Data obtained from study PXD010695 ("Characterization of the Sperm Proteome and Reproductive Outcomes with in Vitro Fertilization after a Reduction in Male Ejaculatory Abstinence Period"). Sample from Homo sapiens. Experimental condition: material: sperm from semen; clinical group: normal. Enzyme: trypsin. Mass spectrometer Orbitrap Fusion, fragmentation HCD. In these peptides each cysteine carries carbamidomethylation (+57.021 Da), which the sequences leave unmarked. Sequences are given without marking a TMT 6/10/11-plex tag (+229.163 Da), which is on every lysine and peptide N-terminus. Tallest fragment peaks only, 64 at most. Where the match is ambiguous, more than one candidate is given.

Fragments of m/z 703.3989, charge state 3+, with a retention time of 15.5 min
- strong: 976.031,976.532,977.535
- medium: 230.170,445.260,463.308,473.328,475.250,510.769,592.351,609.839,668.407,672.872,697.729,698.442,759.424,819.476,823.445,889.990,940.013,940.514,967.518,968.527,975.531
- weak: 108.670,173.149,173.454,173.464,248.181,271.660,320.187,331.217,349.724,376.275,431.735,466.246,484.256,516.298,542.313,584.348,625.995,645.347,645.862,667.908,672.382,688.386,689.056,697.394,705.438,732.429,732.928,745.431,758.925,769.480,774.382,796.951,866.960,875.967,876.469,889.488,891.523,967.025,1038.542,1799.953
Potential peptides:
  TGQEESKANIESK (secure, 99%)
Modifications: only the fixed ones | Elemental formula: C81[13C]12H157N20[15N]3O31 | Precursor mass error: +0.9 ppm | Explained intensity: 30% | Bonds covered: 10 of 12 | Source protein: Disintegrin and metalloproteinase domain-containing protein 30 (ADAM30, Q9UKF2) | Location: 766-778 | Neutral mass: 2107.175 Da | Order not shown by the fragments: G2-Q3, S6-K7
Fragment ions:
intact tag 230.170
precursor-NH3 3+ 697.729
y12 2+ M+1 889.990
y2 463.308
b11 2+ 823.445
y3 592.351
y8 2+ M+1 668.407
b7 2+ 609.839
y5 819.476
y12 2+ 889.488
b4 645.347
b1 331.217
precursor-H2O 3+ 697.394
y9 2+ M+1 732.928
b5 774.382
y8 2+ 667.908
y1 376.275
y4 705.438
y9 2+ 732.429
b10 2+ 758.925
b12 2+ 866.960
y10 2+ 796.951
b3 516.298